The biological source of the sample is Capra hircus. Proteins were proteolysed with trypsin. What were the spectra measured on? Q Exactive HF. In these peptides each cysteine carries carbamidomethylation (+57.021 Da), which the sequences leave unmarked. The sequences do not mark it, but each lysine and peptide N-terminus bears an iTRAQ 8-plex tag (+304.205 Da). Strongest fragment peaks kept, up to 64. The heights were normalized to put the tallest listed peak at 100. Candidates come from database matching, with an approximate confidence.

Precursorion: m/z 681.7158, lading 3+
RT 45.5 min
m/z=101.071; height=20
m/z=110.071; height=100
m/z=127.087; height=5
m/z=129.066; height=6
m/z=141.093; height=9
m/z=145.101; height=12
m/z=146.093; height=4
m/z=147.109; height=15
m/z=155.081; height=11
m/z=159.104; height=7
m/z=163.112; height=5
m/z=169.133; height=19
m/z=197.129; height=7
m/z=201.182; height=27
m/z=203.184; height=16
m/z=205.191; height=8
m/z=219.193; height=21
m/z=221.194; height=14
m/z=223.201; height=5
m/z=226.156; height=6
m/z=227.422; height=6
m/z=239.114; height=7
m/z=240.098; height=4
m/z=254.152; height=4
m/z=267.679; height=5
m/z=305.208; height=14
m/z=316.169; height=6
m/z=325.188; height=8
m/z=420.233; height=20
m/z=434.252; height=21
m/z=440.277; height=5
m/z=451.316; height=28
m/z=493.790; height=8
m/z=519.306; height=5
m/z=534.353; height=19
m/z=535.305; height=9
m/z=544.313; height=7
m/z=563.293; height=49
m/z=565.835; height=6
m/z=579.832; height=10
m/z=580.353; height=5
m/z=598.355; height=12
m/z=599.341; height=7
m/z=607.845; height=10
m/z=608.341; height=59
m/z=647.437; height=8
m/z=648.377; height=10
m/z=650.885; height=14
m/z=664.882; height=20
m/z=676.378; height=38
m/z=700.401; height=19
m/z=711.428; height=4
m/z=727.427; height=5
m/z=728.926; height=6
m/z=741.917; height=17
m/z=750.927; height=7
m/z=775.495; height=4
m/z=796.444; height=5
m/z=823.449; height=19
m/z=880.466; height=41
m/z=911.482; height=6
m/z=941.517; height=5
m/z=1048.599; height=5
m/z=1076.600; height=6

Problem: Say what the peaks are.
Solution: y1 = 451.316 | y2 = 598.355 | y3 = 711.428 | b1 = 434.252 | b2 = 563.293 | b3 = 676.378 | b4 = 823.449 | b5 = 880.466 | b7 = 1076.600 | y2-CH4SO = 534.353 | y3-CH4SO = 647.437 | y4-CH4SO = 775.495 | y11-H2O^2 = 796.444 | a2 = 535.305 | a3 = 648.377 | internal-PVQ = 325.188 | imm. Q = 101.071

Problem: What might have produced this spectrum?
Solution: EEIFGPVQQIM[Oxidation]K (confidence 0.99)